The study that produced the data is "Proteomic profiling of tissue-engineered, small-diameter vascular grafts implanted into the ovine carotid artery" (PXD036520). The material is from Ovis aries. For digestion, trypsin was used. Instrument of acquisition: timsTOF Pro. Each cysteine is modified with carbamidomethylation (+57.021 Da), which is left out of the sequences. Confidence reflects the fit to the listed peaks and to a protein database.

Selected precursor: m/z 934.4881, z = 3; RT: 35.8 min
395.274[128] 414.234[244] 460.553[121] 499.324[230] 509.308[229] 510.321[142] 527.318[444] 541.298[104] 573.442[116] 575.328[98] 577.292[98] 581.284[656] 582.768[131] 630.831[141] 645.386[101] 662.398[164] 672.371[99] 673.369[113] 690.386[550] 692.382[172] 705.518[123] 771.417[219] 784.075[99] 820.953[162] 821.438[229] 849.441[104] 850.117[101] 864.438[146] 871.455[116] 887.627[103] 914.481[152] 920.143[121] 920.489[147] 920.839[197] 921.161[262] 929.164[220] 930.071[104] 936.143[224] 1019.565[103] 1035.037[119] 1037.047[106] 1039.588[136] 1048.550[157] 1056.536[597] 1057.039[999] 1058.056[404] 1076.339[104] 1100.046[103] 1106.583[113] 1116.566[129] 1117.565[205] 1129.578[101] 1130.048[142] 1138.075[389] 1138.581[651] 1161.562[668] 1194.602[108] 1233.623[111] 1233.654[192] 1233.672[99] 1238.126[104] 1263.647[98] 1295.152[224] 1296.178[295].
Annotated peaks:
1161.562	y10
581.284	y10 2+
1056.536	y19 2+
1138.075	y20 2+ +Y
1194.602	y21 2+ +L
1238.126	y22 2+ +S
1295.152	y23 2+ +N
414.234	b4
527.318	b5 +L
690.386	b6 +Y
771.417	b14 2+
820.953	b15 2+ +V
1129.578	y20-NH3 2+
509.308	b5-H2O
672.371	b6-H2O
499.324	a5
1057.039	y19 2+ iso1
1138.581	y20 2+ iso1
Matches:
1) LVNSLYPDGSKPVK(carb)VPENPPSM(ox)VFK, very low, 25%
2) another sequence or form, moderate, 75%
Precursor neutral mass: 2800.442 Da